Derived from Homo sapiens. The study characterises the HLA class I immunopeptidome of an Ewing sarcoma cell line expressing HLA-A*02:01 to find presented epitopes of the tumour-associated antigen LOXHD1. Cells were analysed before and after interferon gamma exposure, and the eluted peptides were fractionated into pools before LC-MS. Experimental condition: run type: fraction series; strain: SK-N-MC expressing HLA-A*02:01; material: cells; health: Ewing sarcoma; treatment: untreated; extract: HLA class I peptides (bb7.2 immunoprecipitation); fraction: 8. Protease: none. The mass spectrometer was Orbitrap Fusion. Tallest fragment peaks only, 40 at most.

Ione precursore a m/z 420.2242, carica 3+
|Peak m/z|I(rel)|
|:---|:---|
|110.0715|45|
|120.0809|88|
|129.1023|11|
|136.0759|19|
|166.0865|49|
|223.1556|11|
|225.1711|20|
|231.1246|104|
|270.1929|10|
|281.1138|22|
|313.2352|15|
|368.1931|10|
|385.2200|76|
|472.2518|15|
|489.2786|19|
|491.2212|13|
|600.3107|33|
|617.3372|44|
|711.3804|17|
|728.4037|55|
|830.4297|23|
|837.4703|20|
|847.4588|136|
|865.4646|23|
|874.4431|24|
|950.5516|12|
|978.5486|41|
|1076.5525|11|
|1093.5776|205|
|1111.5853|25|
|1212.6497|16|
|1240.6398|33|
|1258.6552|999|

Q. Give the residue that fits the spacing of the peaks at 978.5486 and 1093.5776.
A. gap=115.0290; residue=aspartate (D); residue mass=115.0269

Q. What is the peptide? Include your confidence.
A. RLDSQKHIDF (prob. 99%)

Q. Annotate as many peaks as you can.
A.
| m/z | ion |
|---|---|
| 110.0715 | immonium H |
| 120.0809 | immonium F |
| 166.0865 | y1 |
| 270.1929 | b2 |
| 281.1138 | y2 |
| 368.1931 | b3-NH3 |
| 385.2200 | b3 |
| 472.2518 | b4 |
| 600.3107 | b5 |
| 711.3804 | b6-NH3 |
| 728.4037 | b6 |
| 837.4703 | a7 |
| 847.4588 | b7-H2O |
| 865.4646 | b7 |
| 874.4431 | y7 |
| 950.5516 | a8 |
| 978.5486 | b8 |
| 1076.5525 | b9-NH3 |
| 1093.5776 | b9 |
| 1258.6552 | p |

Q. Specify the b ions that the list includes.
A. b2, b3, b4, b5, b6, b7, b8 and b9.

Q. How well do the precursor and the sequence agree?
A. Taking 420.2228 as the calculated m/z, the error equals +3.3 ppm.

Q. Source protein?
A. Small ribosomal subunit protein uS4 (RPS9, P46781), residues 150 to 159.